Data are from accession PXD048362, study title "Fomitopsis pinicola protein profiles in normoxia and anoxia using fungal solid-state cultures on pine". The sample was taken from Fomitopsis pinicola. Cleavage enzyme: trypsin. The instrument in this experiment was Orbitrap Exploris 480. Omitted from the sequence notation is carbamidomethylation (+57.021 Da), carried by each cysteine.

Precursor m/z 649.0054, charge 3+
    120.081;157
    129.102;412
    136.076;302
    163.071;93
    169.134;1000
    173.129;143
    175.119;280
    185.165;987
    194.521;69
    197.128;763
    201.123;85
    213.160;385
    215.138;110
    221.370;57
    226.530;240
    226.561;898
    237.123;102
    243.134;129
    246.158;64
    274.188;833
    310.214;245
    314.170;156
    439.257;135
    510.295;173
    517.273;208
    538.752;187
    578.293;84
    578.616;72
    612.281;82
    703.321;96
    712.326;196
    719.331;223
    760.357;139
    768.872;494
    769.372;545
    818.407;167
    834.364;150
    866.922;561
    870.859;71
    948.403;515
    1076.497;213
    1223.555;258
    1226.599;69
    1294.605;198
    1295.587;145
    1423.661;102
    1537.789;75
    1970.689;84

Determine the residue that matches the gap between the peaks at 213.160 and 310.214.
The residue matching the gap of 97.054 is proline (P), residue mass 97.053.

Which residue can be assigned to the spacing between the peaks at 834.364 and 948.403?
Spacing 114.039 -> asparagine (N), residue mass 114.043.

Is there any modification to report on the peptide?
No, none.

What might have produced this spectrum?
1) VLPVLEAFKNDSDQDVR	99%

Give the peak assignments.
mz,ion
169.134,int(PV-CO)
185.165,a2
274.188,y2
197.128,int(PV)
866.922,y15++
769.372,y13++ isotope
948.403,y8
768.872,y13++
213.160,b2
175.119,y1
1223.555,y10
310.214,b3
719.331,y6
1076.497,y9
517.273,y4
1294.605,y11
712.326,y12++
538.752,y9++
510.295,int(PVLEA)
818.407,y14++
120.081,immonium F
314.170,int(LEA)
834.364,y7
760.357,y13-NH3++
439.257,int(PVLE)
243.134,int(LE)
215.138,int(LE-CO)
1423.661,y12
703.321,y12-H2O++
578.293,y15+++
612.281,y10++